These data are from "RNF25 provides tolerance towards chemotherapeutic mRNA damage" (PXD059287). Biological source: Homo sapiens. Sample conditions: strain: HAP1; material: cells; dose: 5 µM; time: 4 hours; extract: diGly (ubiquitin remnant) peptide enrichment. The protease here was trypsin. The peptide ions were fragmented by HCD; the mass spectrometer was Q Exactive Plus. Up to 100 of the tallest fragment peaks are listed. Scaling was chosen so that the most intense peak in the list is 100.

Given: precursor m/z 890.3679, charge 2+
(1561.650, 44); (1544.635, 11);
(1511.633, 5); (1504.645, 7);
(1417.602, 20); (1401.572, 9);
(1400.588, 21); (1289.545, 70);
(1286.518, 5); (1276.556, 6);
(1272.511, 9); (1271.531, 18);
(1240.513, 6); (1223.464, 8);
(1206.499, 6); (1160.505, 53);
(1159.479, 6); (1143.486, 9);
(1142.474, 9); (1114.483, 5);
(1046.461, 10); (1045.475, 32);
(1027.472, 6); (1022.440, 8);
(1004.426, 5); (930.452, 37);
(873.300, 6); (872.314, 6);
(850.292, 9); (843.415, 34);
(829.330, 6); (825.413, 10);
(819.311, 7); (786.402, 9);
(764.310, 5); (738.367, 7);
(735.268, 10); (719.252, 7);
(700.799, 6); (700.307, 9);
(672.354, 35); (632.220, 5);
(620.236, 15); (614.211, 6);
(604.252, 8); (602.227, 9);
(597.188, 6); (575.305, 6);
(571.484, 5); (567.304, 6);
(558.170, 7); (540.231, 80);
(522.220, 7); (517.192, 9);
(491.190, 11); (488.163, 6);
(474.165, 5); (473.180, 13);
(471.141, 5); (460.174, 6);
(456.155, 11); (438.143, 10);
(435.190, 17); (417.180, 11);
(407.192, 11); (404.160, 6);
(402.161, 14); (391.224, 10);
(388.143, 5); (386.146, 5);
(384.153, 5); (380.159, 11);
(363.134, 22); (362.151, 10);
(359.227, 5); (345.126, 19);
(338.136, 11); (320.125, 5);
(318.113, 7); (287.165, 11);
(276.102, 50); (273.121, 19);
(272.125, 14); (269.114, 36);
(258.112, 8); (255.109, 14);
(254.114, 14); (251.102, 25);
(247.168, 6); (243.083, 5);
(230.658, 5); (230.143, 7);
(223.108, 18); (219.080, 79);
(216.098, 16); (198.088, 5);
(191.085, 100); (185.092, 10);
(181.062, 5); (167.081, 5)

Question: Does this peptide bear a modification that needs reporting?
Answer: Yes, list a SILAC label on K12.

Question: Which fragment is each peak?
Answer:
167.081 int PS-H2O
185.092 int PS
191.085 a2
198.088 int SQ-H2O
216.098 int SQ
219.080 b2
251.102 y2-H2O
254.114 int PSS-H2O
255.109 int GSQ-H2O
269.114 y2
272.125 int PSS
273.121 int GSQ
276.102 b3
338.136 y3-H2O
345.126 b4-H2O
363.134 b4
391.224 int SGNK(+4)
402.161 int GSQE
404.160 int MGSQ
435.190 int PSSY
473.180 b5-H2O
474.165 b5-NH3
488.163 int QEDD
491.190 b5
522.220 y5-H2O
540.231 y5
602.227 b6-H2O
620.236 b6
672.354 y6
700.307 y13-H2O++
700.799 y13-NH3++
735.268 b7
786.402 y7
825.413 y8-H2O
829.330 b16-NH3++
843.415 y8
850.292 b8
930.452 y9
1027.472 y10-H2O
1045.475 y10
1143.486 y11-NH3
1160.505 y11
1223.464 b12-NH3
1240.513 b12
1271.531 y12-H2O
1272.511 y12-NH3
1289.545 y12
1400.588 y13-NH3
1417.602 y13
1504.645 y14
1511.633 b15
1544.635 y15-NH3
1561.650 y15

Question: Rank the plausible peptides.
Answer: SMGSQEDDSGNK(+4)PSSYS (confidence 99%)

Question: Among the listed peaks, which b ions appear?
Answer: b2, b3, b4, b5, b6, b7, b8, b12 and b15.

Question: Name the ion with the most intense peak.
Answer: m/z 191.085 is assigned as a2, that is, the first 2 residues (SM), charge 1+, minus CO.

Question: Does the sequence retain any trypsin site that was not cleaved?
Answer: No missed cleavages.

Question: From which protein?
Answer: COP9 signalosome complex subunit 3 (COPS3, Q9UNS2), residues 407 to 423.